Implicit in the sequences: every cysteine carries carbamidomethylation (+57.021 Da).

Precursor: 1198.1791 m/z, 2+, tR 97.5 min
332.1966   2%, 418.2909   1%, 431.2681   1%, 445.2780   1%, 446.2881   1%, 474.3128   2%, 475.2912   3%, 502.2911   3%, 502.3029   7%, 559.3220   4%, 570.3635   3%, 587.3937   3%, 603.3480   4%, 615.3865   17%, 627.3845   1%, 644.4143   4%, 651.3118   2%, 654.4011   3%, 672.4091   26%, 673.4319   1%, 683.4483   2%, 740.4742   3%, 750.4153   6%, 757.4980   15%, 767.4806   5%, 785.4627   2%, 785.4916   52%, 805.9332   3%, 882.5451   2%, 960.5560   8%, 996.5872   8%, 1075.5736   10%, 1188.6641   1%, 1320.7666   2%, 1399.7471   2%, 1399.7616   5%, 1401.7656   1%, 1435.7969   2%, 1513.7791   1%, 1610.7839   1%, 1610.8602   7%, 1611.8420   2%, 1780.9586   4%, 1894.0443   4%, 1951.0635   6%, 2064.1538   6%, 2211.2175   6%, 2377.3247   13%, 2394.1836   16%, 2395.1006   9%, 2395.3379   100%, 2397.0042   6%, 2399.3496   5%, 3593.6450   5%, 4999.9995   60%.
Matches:
1) AIFLGIGLPNPNIDPIFQNLTK [0.99]
Mods: none
Error: +5.2 ppm
Bonds covered: 15 of 21
Measured neutral mass: 2394.344 Da
Residues the ladder does not order: A1-I2, P11-N12, P15-I16, N19-K22
Fragment assignments: 332.1966 -> b3 | 431.2681 -> int. IFLG | 445.2780 -> b4 | 475.2912 -> y4 | 502.3029 -> b5 | 587.3937 -> a6 | 603.3480 -> y5 | 615.3865 -> b6 | 644.4143 -> a7 | 651.3118 -> int. PNPNID | 654.4011 -> b7-H2O | 672.4091 -> b7 | 750.4153 -> y6 | 757.4980 -> a8 | 767.4806 -> b8-H2O | 785.4916 -> b8 | 805.9332 -> y14^2 | 882.5451 -> b9 | 960.5560 -> y8 | 996.5872 -> b10 | 1075.5736 -> y9 | 1188.6641 -> y10 | 1320.7666 -> b13 | 1399.7616 -> y12 | 1435.7969 -> b14 | 1610.8602 -> y14 | 1780.9586 -> y16 | 1894.0443 -> y17 | 1951.0635 -> y18 | 2064.1538 -> y19 | 2211.2175 -> y20 | 2395.3379 -> parent

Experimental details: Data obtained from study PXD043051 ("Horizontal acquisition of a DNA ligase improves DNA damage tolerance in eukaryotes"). Source organism: Adineta vaga. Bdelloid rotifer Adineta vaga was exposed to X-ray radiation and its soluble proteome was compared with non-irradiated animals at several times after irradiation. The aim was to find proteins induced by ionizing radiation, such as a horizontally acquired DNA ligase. The sample: material: whole animal soluble protein extract. Proteolysis: trypsin. Instrument = timsTOF Pro.